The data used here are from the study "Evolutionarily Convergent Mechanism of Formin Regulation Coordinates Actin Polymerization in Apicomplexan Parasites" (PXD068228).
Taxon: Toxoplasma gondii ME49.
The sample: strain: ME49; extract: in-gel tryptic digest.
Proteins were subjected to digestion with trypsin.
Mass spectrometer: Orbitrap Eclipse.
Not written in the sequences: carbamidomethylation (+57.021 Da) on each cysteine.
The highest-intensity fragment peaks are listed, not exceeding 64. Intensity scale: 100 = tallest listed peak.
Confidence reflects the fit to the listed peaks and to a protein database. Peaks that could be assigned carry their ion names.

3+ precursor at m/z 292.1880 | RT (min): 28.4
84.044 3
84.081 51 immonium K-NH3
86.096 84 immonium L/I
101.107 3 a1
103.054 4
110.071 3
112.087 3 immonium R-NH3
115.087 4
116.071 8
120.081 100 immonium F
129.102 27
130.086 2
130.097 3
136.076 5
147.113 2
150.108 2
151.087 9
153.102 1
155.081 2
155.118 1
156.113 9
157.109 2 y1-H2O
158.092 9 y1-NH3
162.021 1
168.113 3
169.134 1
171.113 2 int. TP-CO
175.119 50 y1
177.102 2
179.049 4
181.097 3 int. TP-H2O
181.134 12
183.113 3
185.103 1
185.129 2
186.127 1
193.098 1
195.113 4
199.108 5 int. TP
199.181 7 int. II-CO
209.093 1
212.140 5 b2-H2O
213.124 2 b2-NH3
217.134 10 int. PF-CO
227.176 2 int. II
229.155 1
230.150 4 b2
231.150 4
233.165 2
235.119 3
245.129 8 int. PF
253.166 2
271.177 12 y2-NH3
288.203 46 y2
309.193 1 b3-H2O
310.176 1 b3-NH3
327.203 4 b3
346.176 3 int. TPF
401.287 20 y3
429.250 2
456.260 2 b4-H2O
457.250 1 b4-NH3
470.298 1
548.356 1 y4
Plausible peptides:
- KTPFIIR: 0.99
Mods: none | Molecular formula: C42H71N11O9 | Monoisotopic mass: 873.5436 Da | Precursor mass error: -1.7 ppm | Cleavages seen: 5 of 6 | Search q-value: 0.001 | Order taken from the database: K1-T2